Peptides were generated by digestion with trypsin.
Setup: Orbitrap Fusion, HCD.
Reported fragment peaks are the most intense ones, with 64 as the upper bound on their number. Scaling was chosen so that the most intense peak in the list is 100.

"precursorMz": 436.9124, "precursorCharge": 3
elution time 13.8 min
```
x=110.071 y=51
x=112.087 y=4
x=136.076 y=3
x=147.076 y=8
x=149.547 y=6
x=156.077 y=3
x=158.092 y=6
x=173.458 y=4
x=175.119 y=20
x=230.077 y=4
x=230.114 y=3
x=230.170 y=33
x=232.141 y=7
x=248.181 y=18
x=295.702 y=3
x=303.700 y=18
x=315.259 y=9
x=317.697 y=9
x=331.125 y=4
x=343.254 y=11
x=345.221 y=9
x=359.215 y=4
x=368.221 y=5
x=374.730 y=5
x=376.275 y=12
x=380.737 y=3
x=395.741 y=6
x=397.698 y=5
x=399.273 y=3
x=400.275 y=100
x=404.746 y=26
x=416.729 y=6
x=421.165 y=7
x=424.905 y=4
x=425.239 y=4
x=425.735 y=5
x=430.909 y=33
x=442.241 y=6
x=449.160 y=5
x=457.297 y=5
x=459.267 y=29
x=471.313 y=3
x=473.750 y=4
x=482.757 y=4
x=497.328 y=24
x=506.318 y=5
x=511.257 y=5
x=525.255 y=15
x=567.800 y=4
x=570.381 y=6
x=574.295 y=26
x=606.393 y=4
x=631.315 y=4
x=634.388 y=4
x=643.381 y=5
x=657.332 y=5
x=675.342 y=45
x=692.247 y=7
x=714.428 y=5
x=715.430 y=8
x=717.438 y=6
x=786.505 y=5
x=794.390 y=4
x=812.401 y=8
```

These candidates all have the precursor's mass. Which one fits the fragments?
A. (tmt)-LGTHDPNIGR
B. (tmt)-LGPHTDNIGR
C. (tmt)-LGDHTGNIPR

(tmt)-LGPHTDNIGR, choice B. Count the b and y ions that match: 9 for A, 15 for B and 4 for C.

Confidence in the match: very high
Annotation: H immonium at 110.071, R-17 immonium at 112.087, y1-17 at 158.092, y1 at 175.119, int DN at 230.077, tag ion at 230.170, y2 at 232.141, a1 at 315.259, b4(2+) at 317.697, int TDN at 331.125, b1 at 343.254, y3 at 345.221, b5-18(2+) at 359.215, b5(2+) at 368.221, y7-18(2+) at 397.698, b2 at 400.275, b6-18(2+) at 416.729, b6(2+) at 425.735, prec-18(3+) at 430.909, y4-17 at 442.241, y4 at 459.267, b7-18(2+) at 473.750, b7(2+) at 482.757, b3 at 497.328, y5 at 574.295, a4 at 606.393, b4 at 634.388, y6-18 at 657.332, y6 at 675.342, y7-18 at 794.390, y7 at 812.401